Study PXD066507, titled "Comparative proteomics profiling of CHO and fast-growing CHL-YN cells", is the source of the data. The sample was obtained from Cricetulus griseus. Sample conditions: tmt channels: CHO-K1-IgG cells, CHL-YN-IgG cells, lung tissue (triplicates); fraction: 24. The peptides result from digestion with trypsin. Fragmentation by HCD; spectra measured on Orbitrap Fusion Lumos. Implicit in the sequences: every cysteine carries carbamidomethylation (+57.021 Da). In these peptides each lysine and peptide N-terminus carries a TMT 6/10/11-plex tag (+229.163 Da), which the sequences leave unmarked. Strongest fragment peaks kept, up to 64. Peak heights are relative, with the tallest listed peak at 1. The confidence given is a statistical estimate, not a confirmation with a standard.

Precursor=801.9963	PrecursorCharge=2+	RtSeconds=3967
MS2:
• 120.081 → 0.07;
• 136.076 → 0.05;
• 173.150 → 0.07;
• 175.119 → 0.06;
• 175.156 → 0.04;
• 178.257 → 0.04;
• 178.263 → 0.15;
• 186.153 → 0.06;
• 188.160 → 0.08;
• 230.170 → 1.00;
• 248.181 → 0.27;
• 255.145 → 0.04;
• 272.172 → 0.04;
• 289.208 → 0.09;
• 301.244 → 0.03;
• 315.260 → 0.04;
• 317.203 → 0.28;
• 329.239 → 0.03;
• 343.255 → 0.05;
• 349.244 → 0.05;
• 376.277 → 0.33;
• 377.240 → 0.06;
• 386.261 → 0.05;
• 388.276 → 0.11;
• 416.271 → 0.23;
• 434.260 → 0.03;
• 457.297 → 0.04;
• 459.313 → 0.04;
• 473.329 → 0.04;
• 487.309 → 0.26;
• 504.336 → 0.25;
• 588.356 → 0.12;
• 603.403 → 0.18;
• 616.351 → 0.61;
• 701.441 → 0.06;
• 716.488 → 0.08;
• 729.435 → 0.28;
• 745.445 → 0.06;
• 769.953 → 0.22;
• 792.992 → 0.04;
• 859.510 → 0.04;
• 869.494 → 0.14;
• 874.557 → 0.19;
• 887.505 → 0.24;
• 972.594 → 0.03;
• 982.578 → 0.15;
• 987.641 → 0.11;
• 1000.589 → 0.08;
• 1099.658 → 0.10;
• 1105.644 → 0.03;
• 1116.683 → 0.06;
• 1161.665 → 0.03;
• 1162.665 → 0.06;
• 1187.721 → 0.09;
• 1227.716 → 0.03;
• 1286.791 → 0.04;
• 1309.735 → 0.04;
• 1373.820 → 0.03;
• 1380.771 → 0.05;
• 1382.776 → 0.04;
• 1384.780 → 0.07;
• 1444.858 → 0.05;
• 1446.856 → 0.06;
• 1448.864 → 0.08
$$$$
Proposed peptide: SVAEIASLVQK (confidence 99%)
Modified residues: only the fixed ones; Chemical formula: C66[13C]8H129N15[15N]2O21; Calculated mass: 1601.9758 Da; Bonds covered: 9 of 10; Measured neutral mass: 1601.978 Da; Order taken from the database: A6-S7
What each peak is: tag ion 230.170 | a1 289.208 | b1 317.203 | y1 376.277 | a2 388.276 | b2 416.271 | a3 459.313 | b3 487.309 | y2 504.336 | a4 588.356 | y3 603.403 | b4 616.351 | a5 701.441 | y4 716.488 | b5 729.435 | p-H2O++ 792.992 | a7 859.510 | b7-H2O 869.494 | y6 874.557 | b7 887.505 | a8 972.594 | b8-H2O 982.578 | y7 987.641 | b8 1000.589 | b9 1099.658 | y8 1116.683 | y9 1187.721 | b10 1227.716 | y10 1286.791